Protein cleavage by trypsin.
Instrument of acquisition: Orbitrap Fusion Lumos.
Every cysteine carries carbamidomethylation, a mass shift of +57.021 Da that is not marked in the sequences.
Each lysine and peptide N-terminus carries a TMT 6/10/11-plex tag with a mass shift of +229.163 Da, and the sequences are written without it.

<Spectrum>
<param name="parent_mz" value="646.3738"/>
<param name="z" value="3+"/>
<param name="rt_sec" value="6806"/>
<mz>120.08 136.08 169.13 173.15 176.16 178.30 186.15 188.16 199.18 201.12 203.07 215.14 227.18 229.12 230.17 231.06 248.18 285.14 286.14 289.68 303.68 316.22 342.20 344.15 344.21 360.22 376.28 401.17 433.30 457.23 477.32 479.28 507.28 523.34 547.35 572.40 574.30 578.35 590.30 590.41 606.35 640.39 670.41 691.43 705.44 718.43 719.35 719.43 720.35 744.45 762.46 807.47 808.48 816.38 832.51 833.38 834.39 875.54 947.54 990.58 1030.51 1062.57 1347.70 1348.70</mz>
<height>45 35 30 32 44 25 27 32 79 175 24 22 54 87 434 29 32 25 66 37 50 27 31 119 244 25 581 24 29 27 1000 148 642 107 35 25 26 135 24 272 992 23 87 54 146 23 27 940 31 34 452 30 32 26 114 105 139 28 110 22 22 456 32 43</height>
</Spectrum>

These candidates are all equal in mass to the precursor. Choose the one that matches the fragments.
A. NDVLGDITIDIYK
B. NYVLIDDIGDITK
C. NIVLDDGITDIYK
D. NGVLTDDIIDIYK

B - NYVLIDDIGDITK. How many b and y ions match? 2 for A, 15 for B, 2 for C and 2 for D.

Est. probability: 99%
Peaks accounted for: 136.08 imm. Y | 199.18 LI-28 internal | 201.12 ID-28 internal | 203.07 DD-28 internal | 215.14 IT internal | 227.18 LI internal | 229.12 ID internal | 230.17 cleaved tag | 231.06 DD internal | 286.14 DIG internal | 316.22 a1 | 342.20 LID internal | 344.15 IDD internal | 344.21 b1 | 376.28 y1 | 401.17 DDIG internal | 457.23 LIDD internal | 477.32 y2 | 479.28 a2 | 507.28 b2 | 572.40 y3-18 | 578.35 a3 | 590.41 y3 | 606.35 b3 | 691.43 a4 | 705.44 y4 | 719.43 b4 | 744.45 y5-18 | 762.46 y5 | 832.51 b5 | 875.54 y6 | 947.54 b6 | 990.58 y7 | 1062.57 b7 | 1347.70 b10 | 1348.70 b10 isotope